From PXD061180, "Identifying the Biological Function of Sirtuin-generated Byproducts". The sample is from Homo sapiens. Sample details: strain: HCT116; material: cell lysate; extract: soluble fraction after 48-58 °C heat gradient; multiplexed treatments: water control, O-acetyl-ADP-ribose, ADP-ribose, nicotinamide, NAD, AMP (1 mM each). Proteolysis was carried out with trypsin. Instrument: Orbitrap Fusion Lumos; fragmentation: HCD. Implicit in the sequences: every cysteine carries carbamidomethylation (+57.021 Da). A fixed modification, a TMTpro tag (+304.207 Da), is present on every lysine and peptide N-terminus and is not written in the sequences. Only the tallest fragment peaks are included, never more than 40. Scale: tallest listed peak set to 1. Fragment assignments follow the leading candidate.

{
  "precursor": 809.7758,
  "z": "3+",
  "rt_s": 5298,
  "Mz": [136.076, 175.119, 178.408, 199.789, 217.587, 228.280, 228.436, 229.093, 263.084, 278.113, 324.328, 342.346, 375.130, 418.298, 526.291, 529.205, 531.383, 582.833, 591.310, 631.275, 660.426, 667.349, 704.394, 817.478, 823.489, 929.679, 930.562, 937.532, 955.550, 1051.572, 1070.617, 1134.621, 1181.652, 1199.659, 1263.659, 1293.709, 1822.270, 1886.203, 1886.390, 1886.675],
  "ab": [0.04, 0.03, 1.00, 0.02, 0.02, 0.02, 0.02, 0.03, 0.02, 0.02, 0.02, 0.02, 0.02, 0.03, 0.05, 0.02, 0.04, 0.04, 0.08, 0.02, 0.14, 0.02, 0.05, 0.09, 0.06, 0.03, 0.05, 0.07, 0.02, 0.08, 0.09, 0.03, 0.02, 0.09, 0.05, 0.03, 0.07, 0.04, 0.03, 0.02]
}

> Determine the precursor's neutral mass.
2426.306 Da, the result of (m/z minus 1.00728) times 3.

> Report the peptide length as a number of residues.
Peptide length = 18 residues.

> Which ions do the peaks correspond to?
m/z 175.119: y1
m/z 591.310: y5
m/z 704.394: y6
m/z 817.478: y7
m/z 930.562: y8
m/z 1134.621: y10
m/z 1263.659: y11
m/z 418.298: b1
m/z 531.383: b2
m/z 660.426: b3
m/z 823.489: b4
m/z 937.532: b5
m/z 1051.572: b6
m/z 1293.709: b8
m/z 1070.617: y10-CH4SO
m/z 1199.659: y11-CH4SO
m/z 136.076: Imm-Y

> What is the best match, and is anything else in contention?
LLEYNNIEGM(ox)ILLSELSR (0.99)

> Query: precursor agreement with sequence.
m/z (calc) = 809.7757; error = +0.2 ppm.

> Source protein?
Eukaryotic translation initiation factor 2 subunit 1 (EIF2S1, P05198), residues 36 to 53.

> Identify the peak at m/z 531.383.
The identity of the m/z 531.383 peak is b2: the first 2 residues (LL), charge 1+.